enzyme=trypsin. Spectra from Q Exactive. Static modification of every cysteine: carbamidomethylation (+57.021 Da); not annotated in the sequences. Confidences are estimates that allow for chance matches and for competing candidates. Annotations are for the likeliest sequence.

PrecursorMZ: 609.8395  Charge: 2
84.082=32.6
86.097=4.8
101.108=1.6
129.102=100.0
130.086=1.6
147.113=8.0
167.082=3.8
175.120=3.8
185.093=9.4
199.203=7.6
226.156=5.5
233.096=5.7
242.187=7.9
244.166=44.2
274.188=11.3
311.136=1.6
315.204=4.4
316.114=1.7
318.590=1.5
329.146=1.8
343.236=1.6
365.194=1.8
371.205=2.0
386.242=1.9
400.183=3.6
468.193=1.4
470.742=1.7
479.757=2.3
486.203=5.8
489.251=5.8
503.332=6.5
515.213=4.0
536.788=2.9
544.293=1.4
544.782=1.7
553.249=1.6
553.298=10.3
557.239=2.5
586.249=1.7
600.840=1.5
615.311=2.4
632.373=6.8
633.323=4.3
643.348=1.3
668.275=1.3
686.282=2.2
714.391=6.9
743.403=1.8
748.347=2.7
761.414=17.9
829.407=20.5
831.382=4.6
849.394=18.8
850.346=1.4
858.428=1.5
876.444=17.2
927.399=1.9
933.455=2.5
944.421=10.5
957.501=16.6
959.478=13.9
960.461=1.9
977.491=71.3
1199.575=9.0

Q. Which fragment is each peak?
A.
m/z 129.102: y1-H2O+
m/z 977.491: y8+
m/z 84.082: immonium K-NH3
m/z 761.414: y6+
m/z 876.444: y7+
m/z 959.478: y8-H2O+
m/z 553.298: y9++
m/z 147.113: y1+
m/z 242.187: b2+
m/z 632.373: y5+
m/z 503.332: y4+
m/z 489.251: y8++
m/z 86.097: immonium L/I
m/z 536.788: b9++
m/z 960.461: y8-NH3+
m/z 743.403: y6-H2O+
m/z 544.782: y9-NH3++
m/z 101.108: immonium K
m/z 343.236: b3+
m/z 130.086: y1-NH3+
m/z 858.428: y7-H2O+
m/z 600.840: parent-H2O++
m/z 544.293: y9-H2O++

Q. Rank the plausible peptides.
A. LKTDEESLRK
Confidence: almost certain
Apparently also in the isolation window: EMKDAEQAAPK, 2+, precursor 609.30. Ions: y2+ 244.166, y3+ 315.204, y4+ 386.242, y8+ 829.407, y9+ 957.501